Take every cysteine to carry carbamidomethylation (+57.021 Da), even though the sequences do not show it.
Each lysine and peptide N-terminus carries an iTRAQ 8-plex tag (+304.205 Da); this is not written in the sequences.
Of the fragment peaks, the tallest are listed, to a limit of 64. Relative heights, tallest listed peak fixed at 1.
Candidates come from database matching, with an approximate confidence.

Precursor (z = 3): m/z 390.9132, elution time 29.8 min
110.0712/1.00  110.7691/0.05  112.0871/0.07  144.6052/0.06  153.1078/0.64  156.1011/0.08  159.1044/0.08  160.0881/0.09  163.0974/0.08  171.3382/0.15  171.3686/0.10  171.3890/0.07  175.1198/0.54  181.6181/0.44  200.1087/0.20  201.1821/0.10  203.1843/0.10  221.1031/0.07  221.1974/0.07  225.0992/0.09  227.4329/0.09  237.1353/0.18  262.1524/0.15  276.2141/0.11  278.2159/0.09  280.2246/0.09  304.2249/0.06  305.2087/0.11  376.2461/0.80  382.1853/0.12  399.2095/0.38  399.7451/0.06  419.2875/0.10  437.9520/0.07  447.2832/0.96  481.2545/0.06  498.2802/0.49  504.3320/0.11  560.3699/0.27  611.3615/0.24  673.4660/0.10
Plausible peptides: {"AAIIVHSR": "almost certain, 99%"}
PTMs: only the fixed ones | Elemental formula: C45[13C]7H91N16[15N]O13 | Error: -0.8 ppm | Measured neutral mass: 1169.718 Da | Order not shown by the fragments: none
Annotation: imm H 110.0712 | b2 447.2832 | b1 376.2461 | y1 175.1198 | y4 498.2802 | y3 399.2095 | b3 560.3699 | y5 611.3615 | y3(2+) 200.1087 | int VH 237.1353 | y2 262.1524 | y3-17 382.1853 | b4 673.4660 | a2 419.2875 | int HS 225.0992 | imm R-17 112.0871 | y4-17 481.2545

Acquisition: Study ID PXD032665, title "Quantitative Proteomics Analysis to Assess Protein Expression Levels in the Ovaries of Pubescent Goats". Source organism: Capra hircus. Digest: trypsin. These spectra were measured on Q Exactive HF.